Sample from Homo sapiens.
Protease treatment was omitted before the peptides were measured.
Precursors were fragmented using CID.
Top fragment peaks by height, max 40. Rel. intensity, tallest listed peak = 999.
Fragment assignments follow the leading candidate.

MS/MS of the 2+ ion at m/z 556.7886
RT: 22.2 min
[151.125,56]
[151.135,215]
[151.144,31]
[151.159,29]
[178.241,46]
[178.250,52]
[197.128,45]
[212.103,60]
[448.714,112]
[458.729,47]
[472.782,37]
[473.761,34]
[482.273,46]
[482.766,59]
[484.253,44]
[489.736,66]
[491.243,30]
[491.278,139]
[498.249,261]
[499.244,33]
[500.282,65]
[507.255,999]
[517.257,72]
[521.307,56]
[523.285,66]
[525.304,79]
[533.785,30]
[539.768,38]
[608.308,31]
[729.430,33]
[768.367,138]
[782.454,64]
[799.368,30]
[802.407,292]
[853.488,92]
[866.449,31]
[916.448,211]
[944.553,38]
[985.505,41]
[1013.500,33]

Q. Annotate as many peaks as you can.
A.
802.407: y(7)
916.448: y(8)
458.729: y(8)^2
1013.500: y(9)
507.255: y(9)^2
197.128: b(2)
866.449: b(8)
498.249: b(9)^2
489.736: b(9)-17^2
212.103: int(PN)

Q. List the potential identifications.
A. VPNPRTSNEV
Conf.: 99%

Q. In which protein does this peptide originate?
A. SNW domain-containing protein 1 (SNW1, Q13573), residues 396 to 405.

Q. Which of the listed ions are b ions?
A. b2, b8 and b9.

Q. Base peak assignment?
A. mz=507.255; ion=y(9)^2; description=the last 9 residues (PNPRTSNEV), charge 2+